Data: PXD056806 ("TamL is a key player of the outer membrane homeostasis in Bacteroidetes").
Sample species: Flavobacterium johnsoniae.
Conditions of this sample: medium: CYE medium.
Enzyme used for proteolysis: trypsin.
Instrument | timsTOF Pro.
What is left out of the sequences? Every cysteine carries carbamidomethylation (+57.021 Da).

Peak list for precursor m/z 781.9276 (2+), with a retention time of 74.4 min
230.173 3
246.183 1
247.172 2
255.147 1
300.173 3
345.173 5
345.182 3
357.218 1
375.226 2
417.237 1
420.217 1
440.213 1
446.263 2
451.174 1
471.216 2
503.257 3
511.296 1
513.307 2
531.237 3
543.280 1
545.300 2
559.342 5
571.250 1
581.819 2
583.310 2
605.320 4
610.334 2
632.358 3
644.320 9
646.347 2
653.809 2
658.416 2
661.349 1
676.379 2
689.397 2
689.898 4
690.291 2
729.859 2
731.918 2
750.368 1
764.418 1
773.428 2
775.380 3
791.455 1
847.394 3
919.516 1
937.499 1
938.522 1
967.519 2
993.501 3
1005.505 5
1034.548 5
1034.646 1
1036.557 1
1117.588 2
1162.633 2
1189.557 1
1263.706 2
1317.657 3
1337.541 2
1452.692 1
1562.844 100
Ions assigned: y2+ +VK (246.183) | y3+ +E (375.226) | y4+ +A (446.263) | y5+ +I (559.342) | y6+ +V (658.416) | y8+ +FN (919.516) | y9+ +D (1034.548) | y10+ +K (1162.633) | y10++ (581.819) | y11+ +T (1263.706) | y11++ (632.358) | b6+ (644.320) | b10+ (1117.588) | b12+ +AE (1317.657) | y3-H2O+ (357.218) | b5-H2O+ (511.296) | p+ (1562.844)
Possible sequences:
* ADITKDFNVIAEVK | confident, 99%
Elemental formula: C70H115N17O23
Calculated mass: 1561.8352 Da
Precursor error: +3.5 ppm
Matched intensity: 61%
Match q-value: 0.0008
Observed mass: 1561.841 Da
Peptide ends: one end was not made by the enzyme